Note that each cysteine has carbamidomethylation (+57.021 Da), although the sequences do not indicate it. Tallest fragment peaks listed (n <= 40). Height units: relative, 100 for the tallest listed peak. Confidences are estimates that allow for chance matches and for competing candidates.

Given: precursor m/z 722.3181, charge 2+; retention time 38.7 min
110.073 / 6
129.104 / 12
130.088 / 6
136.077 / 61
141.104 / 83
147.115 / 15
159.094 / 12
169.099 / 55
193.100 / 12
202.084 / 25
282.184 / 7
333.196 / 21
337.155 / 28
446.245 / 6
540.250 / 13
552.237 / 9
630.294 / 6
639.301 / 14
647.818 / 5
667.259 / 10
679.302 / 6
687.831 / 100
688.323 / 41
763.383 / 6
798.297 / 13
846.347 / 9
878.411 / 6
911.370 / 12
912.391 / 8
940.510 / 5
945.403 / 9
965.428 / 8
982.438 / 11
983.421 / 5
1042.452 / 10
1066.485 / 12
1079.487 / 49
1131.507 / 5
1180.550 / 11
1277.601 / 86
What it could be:
1. SGGYPALMDCMNK (99%)
Modifications: only the fixed ones
Formula: C59H94N16O20S3
Precursor mass error: +15.5 ppm
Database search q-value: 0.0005
Protein: Protein NipSnap homolog 1 (NIPSNAP1, Q9BPW8)
Position in protein: 129-141
Taxon: Homo sapiens
Measured neutral mass: 1442.622 Da
Cleavage: one end was not made by the enzyme
Order not fixed by the main ion series: S1-G3, C10-N12
Peak labels: 136.077 = imm(Y), 1079.487 = y9, 202.084 = b3, 147.115 = y1, 798.297 = y6, 540.250 = y9 2+, 911.370 = y7, 129.104 = y1-H2O, 982.438 = y8, 667.259 = y5, 552.237 = y4, 282.184 = PAL internal, 130.088 = y1-NH3

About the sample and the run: The sample material stems from Homo sapiens. Proteolysis: trypsin. Instrument: Q Exactive (fragmentation by HCD).